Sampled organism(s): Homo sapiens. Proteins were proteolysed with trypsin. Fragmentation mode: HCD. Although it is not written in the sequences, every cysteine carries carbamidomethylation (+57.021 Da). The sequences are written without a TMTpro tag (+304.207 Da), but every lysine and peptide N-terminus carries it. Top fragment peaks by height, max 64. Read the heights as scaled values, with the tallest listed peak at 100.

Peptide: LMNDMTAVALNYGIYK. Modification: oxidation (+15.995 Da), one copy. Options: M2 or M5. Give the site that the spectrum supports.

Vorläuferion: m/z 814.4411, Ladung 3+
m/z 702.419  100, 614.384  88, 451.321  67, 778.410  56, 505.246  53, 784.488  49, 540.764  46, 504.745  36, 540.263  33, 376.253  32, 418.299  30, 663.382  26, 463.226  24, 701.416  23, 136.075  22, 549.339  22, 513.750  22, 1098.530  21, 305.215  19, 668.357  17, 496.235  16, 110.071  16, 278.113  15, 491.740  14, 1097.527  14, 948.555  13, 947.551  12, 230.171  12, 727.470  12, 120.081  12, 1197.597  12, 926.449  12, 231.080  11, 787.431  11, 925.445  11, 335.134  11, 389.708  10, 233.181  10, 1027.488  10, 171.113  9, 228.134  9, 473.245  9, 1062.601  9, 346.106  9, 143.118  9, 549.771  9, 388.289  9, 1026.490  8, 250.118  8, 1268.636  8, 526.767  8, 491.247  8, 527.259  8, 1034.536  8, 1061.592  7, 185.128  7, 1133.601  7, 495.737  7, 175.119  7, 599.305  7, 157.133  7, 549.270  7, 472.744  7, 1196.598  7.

b2 at 549.339, b3 at 663.382 and b4 at 778.410 can be explained by M5 but not by M2. M5 is the site: LMNDM[Oxidation]TAVALNYGIYK.

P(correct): 99%
Annotated peaks:
- imm Y, 136.075
- intact tag, 305.215
- internal NYG, 335.134
- b1, 418.299
- y1, 451.321
- b2, 549.339
- y2, 614.384
- b3, 663.382
- y3, 727.470
- b4, 778.410
- y4, 784.488
- b5, 925.445
- b5 13C, 926.449
- y5, 947.551
- y5 13C, 948.555
- b6, 1026.490
- b6 13C, 1027.488
- y6, 1061.592
- y6 13C, 1062.601
- b7, 1097.527
- b8, 1196.598